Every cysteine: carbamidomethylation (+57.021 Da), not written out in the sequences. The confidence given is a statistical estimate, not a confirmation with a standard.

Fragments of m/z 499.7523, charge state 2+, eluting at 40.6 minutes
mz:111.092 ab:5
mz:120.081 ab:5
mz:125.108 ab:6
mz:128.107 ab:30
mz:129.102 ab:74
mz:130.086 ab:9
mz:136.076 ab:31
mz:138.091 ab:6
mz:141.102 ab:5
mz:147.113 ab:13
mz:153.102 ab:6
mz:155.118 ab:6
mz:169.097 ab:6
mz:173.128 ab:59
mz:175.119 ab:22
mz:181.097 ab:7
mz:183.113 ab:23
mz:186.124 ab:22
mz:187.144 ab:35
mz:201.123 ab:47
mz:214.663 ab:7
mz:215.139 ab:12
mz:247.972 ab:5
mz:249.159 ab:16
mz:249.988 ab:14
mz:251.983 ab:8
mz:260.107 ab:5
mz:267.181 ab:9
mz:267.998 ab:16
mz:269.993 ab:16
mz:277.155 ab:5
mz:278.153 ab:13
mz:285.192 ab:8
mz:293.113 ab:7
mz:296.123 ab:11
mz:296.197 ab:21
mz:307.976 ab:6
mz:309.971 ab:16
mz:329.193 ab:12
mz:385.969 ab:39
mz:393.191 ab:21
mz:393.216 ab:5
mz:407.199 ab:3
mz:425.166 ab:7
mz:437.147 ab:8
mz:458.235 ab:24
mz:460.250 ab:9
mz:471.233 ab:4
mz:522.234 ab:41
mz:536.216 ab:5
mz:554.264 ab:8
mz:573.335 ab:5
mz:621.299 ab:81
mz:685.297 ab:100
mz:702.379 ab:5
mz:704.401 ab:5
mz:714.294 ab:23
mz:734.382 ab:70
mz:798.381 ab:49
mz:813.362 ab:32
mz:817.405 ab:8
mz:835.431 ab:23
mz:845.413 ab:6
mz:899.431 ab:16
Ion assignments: 136.076 (Imm-Y), 173.128 (a2), 175.119 (y1), 183.113 (b2-H2O), 201.123 (b2), 296.197 (b3-H2O), 329.193 (y3-CH4SO), 393.191 (y3), 458.235 (y4-CH4SO), 522.234 (y4), 621.299 (y5-CH4SO), 685.297 (y5), 734.382 (y6-CH4SO), 798.381 (y6), 835.431 (y7-CH4SO), 899.431 (y7)
Interpretation: VTIYEAM(+15.99)R
Estimated probability: 0.99
Modified residues: oxidation on M7 | Calculated monoisotopic mass: 997.4903 Da | Precursor mass error: -0.2 ppm | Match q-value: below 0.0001 | From protein: Plectin (Plec, Q9QXS1) | Residues: 3513-3520 | Organism: Mus musculus | Residues whose order the peaks leave open: A6-M7

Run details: The sample is from Mus musculus. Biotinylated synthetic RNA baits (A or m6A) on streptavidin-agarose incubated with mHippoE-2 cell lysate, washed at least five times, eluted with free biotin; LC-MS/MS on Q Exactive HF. The sample: strain: mHippoE-2; material: hippocampal cell line lysate; extract: RNA pulldown, streptavidin-agarose, biotin elution. Proteins were subjected to digestion with trypsin. Instrument = Q Exactive HF.